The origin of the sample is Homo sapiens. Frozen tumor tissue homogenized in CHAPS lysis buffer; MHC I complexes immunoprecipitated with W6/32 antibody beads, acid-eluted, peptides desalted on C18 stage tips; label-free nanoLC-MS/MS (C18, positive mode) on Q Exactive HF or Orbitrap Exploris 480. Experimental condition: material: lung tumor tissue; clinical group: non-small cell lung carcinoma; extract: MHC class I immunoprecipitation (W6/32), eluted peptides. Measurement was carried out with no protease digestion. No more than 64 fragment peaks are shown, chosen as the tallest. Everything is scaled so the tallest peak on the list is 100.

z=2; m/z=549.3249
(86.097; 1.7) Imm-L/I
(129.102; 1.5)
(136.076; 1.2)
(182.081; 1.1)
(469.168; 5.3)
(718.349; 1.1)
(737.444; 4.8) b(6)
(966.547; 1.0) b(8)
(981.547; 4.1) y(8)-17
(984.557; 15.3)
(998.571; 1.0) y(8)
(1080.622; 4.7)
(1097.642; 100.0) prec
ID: VPLRRDQTI, 90%
Modifications: none; Theoretical neutral mass: 1096.6353 Da; Share of listed intensity explained: 79%; Cleavages seen: 3 of 8; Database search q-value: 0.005; Source protein: Complement C1q subcomponent subunit B (C1QB, P02746); Position in protein: 132-140; Taxon: Homo sapiens; Neutral mass: 1096.635 Da